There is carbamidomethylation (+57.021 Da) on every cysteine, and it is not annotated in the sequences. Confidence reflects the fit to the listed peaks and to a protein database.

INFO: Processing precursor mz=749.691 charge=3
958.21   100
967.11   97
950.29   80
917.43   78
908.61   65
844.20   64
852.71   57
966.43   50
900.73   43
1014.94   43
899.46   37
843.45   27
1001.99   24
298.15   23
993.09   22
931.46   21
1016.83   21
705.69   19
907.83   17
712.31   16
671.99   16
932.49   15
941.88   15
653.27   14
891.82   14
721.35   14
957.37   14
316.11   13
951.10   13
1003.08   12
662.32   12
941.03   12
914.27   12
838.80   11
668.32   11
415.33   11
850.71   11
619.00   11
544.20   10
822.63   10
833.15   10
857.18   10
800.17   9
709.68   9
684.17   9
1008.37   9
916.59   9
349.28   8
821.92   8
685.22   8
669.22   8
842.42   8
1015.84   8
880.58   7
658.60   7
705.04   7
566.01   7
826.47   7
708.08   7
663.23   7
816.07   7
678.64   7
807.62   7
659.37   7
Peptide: DTVVEPYNATLSMHQLVENS
Probability correct: 99%
Monoisotopic mass: 2246.0525 Da
Intensity explained: 32%
Bonds covered: 9 of 19
Protein match: Tubulin beta chain (nda3, P05219)
Protein's organism: Schizosaccharomyces pombe
Observed mass: 2246.051 Da
Matched peaks:
- 298.15: b3-18
- 316.11: b3
- 349.28: y3
- 415.33: b4
- 544.20: b5
- 826.47: y7
- 844.20: b15^2
- 852.71: y15^2
- 900.73: b16^2
- 941.03: b17-18^2
- 950.29: b17^2
- 957.37: y8
- 966.43: y17^2
- 1014.94: b18^2

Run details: Sample: Schizosaccharomyces pombe OY26. Enzymatic digestion was performed using Asp-N. The mass spectrometer used was LTQ Orbitrap Elite, with CID as the fragmentation method. Fragment m/z values are accurate only to about 0.5.